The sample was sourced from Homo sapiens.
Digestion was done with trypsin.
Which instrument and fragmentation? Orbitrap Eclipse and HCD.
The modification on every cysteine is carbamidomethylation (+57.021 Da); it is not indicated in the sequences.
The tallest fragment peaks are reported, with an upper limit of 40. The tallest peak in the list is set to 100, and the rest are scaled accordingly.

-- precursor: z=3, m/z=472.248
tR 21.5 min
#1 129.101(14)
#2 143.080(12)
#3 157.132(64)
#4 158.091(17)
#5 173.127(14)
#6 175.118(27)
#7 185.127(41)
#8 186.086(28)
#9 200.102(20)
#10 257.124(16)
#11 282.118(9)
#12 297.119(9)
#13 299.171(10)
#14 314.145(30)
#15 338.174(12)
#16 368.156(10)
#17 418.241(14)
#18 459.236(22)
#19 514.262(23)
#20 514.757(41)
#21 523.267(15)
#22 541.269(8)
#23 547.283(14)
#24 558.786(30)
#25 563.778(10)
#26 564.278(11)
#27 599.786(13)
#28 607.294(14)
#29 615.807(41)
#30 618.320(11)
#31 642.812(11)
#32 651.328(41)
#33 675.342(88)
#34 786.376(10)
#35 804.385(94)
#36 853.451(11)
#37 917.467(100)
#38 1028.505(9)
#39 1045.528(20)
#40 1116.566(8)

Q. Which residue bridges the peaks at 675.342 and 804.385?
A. Gap of 129.043 observed, consistent with residue mass 129.043 for glutamate (E).

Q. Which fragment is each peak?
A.
  175.118 y1+
  418.241 y3+
  547.283 y4+
  618.320 y5+
  675.342 y6+
  338.174 y6++
  804.385 y7+
  917.467 y8+
  459.236 y8++
  1045.528 y9+
  523.267 y9++
  1116.566 y10+
  558.786 y10++
  615.807 y11++
  651.328 y12++
  185.127 b2+
  299.171 b3+
  158.091 y1-NH3+
  786.376 y7-H2O+
  1028.505 y9-NH3+
  514.262 y9-H2O++
  514.757 y9-NH3++
  607.294 y11-NH3++
  642.812 y12-NH3++
  157.132 a2+
  186.086 internal AN
  200.102 internal AQ
  257.124 internal ANA
  314.145 internal NAQ

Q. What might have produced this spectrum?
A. LANAQLEGAEKDR, almost certain

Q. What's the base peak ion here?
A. The peak at m/z 917.467 comes from y8+, that is, the last 8 residues (LEGAEKDR), charge 1+.

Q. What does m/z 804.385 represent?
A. m/z 804.385 is assigned as y7+, that is, the last 7 residues (EGAEKDR), charge 1+.